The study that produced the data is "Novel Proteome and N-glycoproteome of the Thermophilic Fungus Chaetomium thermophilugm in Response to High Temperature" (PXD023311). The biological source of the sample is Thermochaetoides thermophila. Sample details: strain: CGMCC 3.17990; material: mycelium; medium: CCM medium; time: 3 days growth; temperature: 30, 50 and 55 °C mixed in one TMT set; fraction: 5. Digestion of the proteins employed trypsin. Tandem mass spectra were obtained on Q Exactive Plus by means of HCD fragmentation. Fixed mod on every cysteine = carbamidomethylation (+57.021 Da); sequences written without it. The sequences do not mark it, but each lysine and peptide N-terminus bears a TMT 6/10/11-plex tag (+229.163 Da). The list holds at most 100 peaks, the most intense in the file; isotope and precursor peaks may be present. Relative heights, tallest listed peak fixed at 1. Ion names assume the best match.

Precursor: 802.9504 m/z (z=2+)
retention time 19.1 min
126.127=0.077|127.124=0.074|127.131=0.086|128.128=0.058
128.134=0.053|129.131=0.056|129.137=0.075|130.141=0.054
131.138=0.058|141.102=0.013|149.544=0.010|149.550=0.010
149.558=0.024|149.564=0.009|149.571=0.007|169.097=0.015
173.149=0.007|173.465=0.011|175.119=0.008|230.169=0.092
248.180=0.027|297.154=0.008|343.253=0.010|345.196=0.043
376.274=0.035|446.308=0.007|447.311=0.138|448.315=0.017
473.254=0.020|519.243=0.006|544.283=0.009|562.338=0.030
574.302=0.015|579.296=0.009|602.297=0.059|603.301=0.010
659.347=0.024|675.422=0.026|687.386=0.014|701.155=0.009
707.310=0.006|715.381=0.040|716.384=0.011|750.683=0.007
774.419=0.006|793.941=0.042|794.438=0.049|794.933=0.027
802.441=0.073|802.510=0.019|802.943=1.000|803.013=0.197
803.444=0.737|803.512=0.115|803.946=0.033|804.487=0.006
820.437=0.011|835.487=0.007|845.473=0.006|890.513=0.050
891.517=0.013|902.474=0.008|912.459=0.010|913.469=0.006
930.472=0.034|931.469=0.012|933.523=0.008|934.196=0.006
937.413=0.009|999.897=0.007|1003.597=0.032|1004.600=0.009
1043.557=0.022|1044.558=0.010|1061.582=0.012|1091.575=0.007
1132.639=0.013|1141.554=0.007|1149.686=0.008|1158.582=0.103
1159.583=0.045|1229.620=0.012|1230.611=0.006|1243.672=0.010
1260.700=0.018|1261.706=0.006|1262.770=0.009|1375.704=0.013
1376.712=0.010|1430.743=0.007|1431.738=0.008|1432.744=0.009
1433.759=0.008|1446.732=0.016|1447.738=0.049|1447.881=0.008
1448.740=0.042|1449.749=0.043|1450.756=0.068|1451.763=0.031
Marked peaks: 126.127 [reporter], 127.124 [reporter], 127.131 [reporter], 128.128 [reporter], 128.134 [reporter], 129.131 [reporter], 129.137 [reporter], 130.141 [reporter], 131.138 [reporter], 230.169 [cleaved tag], 345.196 [b1], 376.274 [y1], 447.311 [y2], 448.315 [y2 iso1], 473.254 [b2], 562.338 [y3], 574.302 [a3], 602.297 [b3], 603.301 [b3 iso1], 675.422 [y4], 687.386 [a4], 715.381 [b4], 716.384 [b4 iso1], 793.941 [parent-18(2+)], 794.438 [parent-17(2+)], 794.933 [parent-17(2+) iso1], 802.943 [parent(2+)], 803.444 [parent(2+) iso1], 803.946 [parent(2+) iso2], 890.513 [y6], 891.517 [y6 iso1], 902.474 [a6], 912.459 [b6-18], 913.469 [b6-18 iso1], 930.472 [b6], 931.469 [b6 iso1], 1003.597 [y7], 1004.600 [y7 iso1], 1043.557 [b7], 1044.558 [b7 iso1], 1132.639 [y8], 1141.554 [b8-17], 1158.582 [b8], 1159.583 [b8 iso1], 1229.620 [b9], 1243.672 [y9-17], 1260.700 [y9], 1261.706 [y9 iso1]
Match: DQELSQLDAK, 99%
Modified residues: only the fixed ones | Chemical formula: C63[13C]8H119N15[15N]2O24 | Bond coverage: 8 of 9 | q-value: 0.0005 | Neutral mass: 1603.886 Da | Residues whose order the peaks leave open: S5-Q6